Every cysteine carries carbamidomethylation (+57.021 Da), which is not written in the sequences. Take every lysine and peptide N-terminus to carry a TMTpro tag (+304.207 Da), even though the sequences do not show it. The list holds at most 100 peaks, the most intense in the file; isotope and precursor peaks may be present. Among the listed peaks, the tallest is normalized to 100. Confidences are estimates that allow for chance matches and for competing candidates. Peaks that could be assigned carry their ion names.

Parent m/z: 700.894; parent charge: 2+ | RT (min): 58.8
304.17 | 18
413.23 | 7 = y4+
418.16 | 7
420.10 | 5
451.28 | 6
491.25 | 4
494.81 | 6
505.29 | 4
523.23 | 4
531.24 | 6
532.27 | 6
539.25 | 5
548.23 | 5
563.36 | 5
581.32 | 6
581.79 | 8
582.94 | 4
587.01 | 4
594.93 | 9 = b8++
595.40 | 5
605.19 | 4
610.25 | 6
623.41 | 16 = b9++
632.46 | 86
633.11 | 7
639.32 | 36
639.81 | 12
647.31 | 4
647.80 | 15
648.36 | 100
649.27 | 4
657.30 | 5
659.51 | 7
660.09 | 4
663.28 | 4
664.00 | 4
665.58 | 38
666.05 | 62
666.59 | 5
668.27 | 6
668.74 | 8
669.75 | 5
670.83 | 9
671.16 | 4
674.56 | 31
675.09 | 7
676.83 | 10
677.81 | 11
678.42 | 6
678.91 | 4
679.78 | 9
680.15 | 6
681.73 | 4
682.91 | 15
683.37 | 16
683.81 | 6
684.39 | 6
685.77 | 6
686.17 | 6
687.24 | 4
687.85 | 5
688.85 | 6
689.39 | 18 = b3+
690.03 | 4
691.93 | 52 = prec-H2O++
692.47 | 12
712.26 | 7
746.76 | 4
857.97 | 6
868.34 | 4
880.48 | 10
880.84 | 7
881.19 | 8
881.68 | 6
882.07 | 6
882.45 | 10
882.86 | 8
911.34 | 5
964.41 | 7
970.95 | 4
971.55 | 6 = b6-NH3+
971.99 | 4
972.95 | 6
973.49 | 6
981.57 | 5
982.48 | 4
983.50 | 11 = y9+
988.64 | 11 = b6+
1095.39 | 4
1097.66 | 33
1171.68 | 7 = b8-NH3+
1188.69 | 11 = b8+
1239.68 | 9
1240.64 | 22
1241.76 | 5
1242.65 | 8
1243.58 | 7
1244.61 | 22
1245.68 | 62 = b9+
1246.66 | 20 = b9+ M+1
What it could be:
1. LRDGIESLGH, 95%
Modifications: only the fixed ones
Chemical formula: C54[13C]7H102N16[15N]2O19
Theoretical neutral mass: 1399.7744 Da
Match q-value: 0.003
From protein: Acetylornithine aminotransferase (argD, A0ABY3WUB4)
Precursor neutral mass: 1399.773 Da
Termini: one end was not made by the enzyme

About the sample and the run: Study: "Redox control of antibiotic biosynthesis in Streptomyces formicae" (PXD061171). The sample comes from Streptomyces formicae. Sample conditions: material: whole-cell biomass; medium: SFM agar; time: 5 days growth. The peptides come from proteins digested with trypsin. Fragmentation by CID; spectra measured on Orbitrap Eclipse. The fragment scans are low resolution (about ±0.5 m/z).